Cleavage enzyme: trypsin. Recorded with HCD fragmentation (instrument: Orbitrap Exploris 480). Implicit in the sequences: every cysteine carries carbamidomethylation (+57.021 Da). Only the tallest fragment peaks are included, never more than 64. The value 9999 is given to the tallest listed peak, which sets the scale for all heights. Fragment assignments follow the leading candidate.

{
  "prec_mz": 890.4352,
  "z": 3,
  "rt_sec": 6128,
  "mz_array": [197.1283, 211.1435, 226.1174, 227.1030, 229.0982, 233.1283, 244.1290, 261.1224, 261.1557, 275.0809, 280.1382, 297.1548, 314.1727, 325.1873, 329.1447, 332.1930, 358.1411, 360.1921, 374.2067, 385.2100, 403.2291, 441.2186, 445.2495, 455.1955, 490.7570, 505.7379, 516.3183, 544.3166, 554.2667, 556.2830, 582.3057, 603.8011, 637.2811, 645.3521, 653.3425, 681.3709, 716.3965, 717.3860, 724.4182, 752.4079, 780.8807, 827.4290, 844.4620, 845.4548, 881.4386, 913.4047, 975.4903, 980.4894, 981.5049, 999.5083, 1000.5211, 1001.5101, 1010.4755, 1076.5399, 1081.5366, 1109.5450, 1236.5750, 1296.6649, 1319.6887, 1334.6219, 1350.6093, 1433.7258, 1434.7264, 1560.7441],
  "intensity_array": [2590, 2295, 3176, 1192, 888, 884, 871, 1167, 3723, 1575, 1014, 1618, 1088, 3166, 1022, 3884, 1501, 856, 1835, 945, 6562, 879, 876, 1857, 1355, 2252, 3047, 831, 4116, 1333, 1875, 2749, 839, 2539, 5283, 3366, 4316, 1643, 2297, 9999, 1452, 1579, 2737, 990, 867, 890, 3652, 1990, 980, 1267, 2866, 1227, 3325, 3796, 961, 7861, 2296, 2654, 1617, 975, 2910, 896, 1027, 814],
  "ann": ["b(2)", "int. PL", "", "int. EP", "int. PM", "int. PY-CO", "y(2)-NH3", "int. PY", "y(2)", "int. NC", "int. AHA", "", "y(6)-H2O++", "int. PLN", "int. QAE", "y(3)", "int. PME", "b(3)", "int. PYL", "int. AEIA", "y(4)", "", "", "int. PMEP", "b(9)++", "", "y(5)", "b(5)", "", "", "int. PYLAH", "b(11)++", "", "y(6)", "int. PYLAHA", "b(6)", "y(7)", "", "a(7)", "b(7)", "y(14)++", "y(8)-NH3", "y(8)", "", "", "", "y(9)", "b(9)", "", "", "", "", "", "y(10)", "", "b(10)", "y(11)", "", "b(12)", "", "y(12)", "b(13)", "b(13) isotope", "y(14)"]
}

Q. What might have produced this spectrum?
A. VPYLAHAPMEPLNCTMQAEIAANK
How sure: very high, 99%

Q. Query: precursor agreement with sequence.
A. The computed m/z is 890.4343; the error is therefore +1.0 ppm.

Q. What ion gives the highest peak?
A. Assignment for m/z 752.4079: b(7), i.e. the first 7 residues (VPYLAHA), charge 1+.

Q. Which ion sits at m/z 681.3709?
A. The peak at m/z 681.3709 is assigned to b(6), which represents the first 6 residues (VPYLAH), charge 1+.